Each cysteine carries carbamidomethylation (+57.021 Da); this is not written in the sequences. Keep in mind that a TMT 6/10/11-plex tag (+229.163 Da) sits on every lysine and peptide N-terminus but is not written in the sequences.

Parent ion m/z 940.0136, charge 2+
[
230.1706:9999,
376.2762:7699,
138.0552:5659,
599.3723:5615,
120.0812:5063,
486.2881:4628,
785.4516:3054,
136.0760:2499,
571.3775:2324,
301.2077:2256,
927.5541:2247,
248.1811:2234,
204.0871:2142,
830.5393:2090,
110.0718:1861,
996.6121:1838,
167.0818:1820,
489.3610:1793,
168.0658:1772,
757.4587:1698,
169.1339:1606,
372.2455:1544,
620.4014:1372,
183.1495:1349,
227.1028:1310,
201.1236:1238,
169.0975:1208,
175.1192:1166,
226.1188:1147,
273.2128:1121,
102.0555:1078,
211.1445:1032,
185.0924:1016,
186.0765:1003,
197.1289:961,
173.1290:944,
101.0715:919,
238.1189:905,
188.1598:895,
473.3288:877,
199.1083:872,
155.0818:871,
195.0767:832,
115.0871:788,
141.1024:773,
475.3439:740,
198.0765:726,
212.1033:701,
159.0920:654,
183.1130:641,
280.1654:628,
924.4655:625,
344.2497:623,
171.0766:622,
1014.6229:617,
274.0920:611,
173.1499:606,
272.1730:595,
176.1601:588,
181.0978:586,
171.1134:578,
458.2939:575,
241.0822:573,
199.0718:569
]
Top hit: AANLWPS[+79.9663]PLMIK (90%)
PTMs: phosphorylation on S7 | Calculated mass: 1878.0244 Da | Precursor mass error: -6.3 ppm | Intensity explained: 46% | Cleavages seen: 9 of 11 | Protein: Estrogen receptor (ESR1, P03372) | Protein's organism: Homo sapiens | Order taken from the database: P6-S7, P8-L9
Peak assignments:
376.2762	y(1)
489.3610	y(2)
620.4014	y(3)
830.5393	y(5)
301.2077	b(1)
372.2455	b(2)
486.2881	b(3)
599.3723	b(4)
785.4516	b(5)
996.6121	y(7)-H3PO4
273.2128	a(1)
344.2497	a(2)
458.2939	a(3)
571.3775	a(4)
757.4587	a(5)
159.0920	immonium W
230.1706	whole tag

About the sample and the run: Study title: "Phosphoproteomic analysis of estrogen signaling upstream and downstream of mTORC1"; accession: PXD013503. The analysed material came from Homo sapiens. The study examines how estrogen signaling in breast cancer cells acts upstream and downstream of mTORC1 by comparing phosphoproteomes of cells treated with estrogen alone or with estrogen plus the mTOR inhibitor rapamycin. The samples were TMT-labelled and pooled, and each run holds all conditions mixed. Sample details: strain: MCF-7; material: cells; mixed conditions: estrogen; estrogen plus rapamycin. MS used: Q Exactive.